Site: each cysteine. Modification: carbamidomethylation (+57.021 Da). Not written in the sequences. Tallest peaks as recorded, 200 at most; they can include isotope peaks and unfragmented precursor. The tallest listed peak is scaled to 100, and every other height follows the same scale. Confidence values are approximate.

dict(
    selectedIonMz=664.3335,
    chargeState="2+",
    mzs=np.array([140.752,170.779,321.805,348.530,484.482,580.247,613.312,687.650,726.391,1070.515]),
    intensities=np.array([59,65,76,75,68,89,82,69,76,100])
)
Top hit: EKDTQIAETHR
Probability: 0.90
Molecular formula: C54H90N18O21
Monoisotopic mass: 1326.6528 Da
Share of listed intensity explained: 34%
Cleavages seen: 3 of 10
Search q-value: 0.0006
Neutral mass: 1326.652 Da
Order not fixed by the main ion series: E1-K2, D3-Q5, A7-R11
What each peak is: [(613.312, "y5+"), (726.391, "y6+"), (1070.515, "y9+")]

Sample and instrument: Biological source: Flavobacterium johnsoniae. Recorded for this sample: strain: CJ1827 (streptomycin-resistant derivative of ATCC 17061); material: cell lysate; medium: Casitone Yeast Extract (CYE); extract: anti-GFP co-immunoprecipitation after DSSO cross-linking. Protein cleavage by trypsin. Source instrument: Q Exactive Plus. Processing: isotope clusters collapsed and converted to charge 1; other peaks left as measured.